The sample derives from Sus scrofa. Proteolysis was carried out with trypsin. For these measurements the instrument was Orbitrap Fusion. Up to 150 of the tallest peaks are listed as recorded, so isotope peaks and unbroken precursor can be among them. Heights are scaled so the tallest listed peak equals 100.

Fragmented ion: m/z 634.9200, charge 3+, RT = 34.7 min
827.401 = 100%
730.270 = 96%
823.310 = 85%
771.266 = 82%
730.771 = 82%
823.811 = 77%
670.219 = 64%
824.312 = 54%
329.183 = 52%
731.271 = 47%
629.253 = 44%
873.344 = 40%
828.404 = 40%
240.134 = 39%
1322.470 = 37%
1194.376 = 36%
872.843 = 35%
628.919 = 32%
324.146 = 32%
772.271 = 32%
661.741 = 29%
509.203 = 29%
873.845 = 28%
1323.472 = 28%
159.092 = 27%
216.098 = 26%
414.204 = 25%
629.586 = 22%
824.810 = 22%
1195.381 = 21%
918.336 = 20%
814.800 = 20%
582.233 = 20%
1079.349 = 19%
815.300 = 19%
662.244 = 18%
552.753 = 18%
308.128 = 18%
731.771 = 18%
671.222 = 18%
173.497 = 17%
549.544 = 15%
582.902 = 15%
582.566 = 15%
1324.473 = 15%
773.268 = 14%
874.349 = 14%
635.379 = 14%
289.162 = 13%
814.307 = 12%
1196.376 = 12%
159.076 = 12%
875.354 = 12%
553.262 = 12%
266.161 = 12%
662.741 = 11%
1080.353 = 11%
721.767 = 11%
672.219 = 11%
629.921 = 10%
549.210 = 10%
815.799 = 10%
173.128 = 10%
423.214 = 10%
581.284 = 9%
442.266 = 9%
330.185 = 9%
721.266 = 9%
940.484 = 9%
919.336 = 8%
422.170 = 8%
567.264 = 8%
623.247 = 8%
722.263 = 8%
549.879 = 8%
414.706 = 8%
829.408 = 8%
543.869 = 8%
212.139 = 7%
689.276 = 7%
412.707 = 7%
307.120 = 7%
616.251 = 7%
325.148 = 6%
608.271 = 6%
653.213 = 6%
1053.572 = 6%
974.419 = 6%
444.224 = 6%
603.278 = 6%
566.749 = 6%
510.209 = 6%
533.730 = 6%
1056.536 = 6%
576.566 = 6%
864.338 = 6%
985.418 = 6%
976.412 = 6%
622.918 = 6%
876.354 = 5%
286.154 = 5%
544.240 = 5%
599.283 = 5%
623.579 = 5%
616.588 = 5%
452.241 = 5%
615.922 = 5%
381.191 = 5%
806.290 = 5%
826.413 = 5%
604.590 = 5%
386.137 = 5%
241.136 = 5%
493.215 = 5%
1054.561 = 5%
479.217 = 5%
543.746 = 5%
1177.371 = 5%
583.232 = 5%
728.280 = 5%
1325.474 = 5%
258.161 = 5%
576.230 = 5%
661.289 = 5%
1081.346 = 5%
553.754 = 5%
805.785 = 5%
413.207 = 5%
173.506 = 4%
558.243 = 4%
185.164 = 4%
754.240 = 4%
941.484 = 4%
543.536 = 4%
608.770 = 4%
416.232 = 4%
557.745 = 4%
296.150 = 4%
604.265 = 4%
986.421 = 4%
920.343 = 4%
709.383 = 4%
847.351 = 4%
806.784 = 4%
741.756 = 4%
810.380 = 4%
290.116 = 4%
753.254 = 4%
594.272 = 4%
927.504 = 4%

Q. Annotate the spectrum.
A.
308.128 y(2)
422.170 y(3)
509.203 y(4)
670.219 y(5)
771.266 y(6)
386.137 y(6)^2
918.336 y(7)
1079.349 y(8)
1194.376 y(9)
1322.470 y(10)
661.741 y(10)^2
730.270 y(11)^2
823.310 y(12)^2
549.210 y(12)^3
872.843 y(13)^2
582.233 y(13)^3
159.076 b(2)
444.224 b(4)
581.284 b(5)
709.383 b(6)
412.707 b(7)^2
985.418 b(8)
493.215 b(8)^2
566.749 b(9)^2
290.116 y(2)-H2O
753.254 y(6)-H2O
754.240 y(6)-NH3
721.266 y(11)-H2O^2
814.307 y(12)-H2O^2
814.800 y(12)-NH3^2
864.338 y(13)-NH3^2
240.134 b(3)-H2O
557.745 b(9)-H2O^2
608.271 b(10)-H2O^2
416.232 a(4)
628.919 parent-H2O^3
258.161 int. VW-CO
266.161 int. HK
286.154 int. VW
296.150 int. WH-CO
324.146 int. WH
381.191 int. HKD
423.214 int. VWH
452.241 int. WHK
567.264 int. WHKD
159.092 imm. W
241.136 b(3)-H2O isotope
325.148 int. WH isotope
413.207 b(7)^2 isotope
510.209 y(4) isotope
549.544 y(12)^3 isotope
549.879 y(12)^3 2nd isotope
558.243 b(9)-H2O^2 isotope
582.566 y(13)^3 isotope
582.902 y(13)^3 2nd isotope
583.232 y(13)^3 3rd isotope
608.770 b(10)-H2O^2 isotope
629.253 parent-H2O^3 isotope
629.586 parent-H2O^3 2nd isotope
629.921 parent-H2O^3 3rd isotope
662.244 y(10)^2 isotope
662.741 y(10)^2 2nd isotope
671.222 y(5) isotope
672.219 y(5) 2nd isotope
721.767 y(11)-H2O^2 isotope
722.263 y(11)-H2O^2 2nd isotope
730.771 y(11)^2 isotope
731.271 y(11)^2 2nd isotope
731.771 y(11)^2 3rd isotope
772.271 y(6) isotope
773.268 y(6) 2nd isotope
815.300 y(12)-NH3^2 isotope
815.799 y(12)-NH3^2 2nd isotope
823.811 y(12)^2 isotope
824.312 y(12)^2 2nd isotope
824.810 y(12)^2 3rd isotope
873.344 y(13)^2 isotope
873.845 y(13)^2 2nd isotope
874.349 y(13)^2 3rd isotope
919.336 y(7) isotope
920.343 y(7) 2nd isotope
986.421 b(8) isotope
1080.353 y(8) isotope
1195.381 y(9) isotope
1196.376 y(9) 2nd isotope
1323.472 y(10) isotope
1324.473 y(10) 2nd isotope
1325.474 y(10) 3rd isotope

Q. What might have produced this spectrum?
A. {"GTVWHKDC(+58.01)FTC(+58.01)SNC(+58.01)K": "99%"}